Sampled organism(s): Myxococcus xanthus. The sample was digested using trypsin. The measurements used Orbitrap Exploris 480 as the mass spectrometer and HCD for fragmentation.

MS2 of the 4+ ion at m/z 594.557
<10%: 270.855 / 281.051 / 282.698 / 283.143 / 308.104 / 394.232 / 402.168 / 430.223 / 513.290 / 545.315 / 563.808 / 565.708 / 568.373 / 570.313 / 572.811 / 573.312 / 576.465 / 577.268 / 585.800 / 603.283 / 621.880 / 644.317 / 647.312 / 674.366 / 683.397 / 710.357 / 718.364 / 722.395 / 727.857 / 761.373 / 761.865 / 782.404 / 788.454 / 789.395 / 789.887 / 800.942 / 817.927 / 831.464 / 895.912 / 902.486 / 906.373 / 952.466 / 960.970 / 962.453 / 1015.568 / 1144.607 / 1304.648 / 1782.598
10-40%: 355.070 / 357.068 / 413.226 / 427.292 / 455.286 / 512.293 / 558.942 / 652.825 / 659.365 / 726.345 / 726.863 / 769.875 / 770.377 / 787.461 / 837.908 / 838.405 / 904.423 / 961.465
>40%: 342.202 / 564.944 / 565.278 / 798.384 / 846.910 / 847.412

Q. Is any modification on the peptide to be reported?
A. Yes (carbamidomethylation on C11).

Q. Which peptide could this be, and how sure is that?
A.
1. IDLLLDPGSFC(+57.02)ELDKFVTHR (very strong)

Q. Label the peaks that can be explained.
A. 413.226 -> y3, 512.293 -> y4, 659.365 -> y5, 787.461 -> y6, 394.232 -> y6 2+, 902.486 -> y7, 1015.568 -> y8, 1144.607 -> y9, 572.811 -> y9 2+, 1304.648 -> y10, 652.825 -> y10 2+, 769.875 -> y12 2+, 798.384 -> y13 2+, 846.910 -> y14 2+, 564.944 -> y14 3+, 904.423 -> y15 2+, 603.283 -> y15 3+, 960.970 -> y16 2+, 342.202 -> b3, 455.286 -> b4, 568.373 -> b5, 683.397 -> b6, 563.808 -> y9-H2O 2+, 644.317 -> y10-NH3 2+, 837.908 -> y14-H2O 2+, 838.405 -> y14-NH3 2+, 895.912 -> y15-NH3 2+, 952.466 -> y16-NH3 2+, 427.292 -> a4, 308.104 -> FC(+57.02) internal, 565.278 -> y14 3+ iso1, 573.312 -> y9 2+ iso1, 770.377 -> y12 2+ iso1, 847.412 -> y14 2+ iso1, 961.465 -> y16 2+ iso1

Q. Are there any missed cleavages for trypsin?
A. Yes, 1; the enzyme did not cut after K15.

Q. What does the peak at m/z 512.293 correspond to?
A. The identity of the m/z 512.293 peak is y4: the last 4 residues (VTHR), charge 1+.

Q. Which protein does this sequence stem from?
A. Propionyl-CoA carboxylase beta chain (MxpccB, O24789), residues 45 to 64 (not unique: other genes encoding it, 2).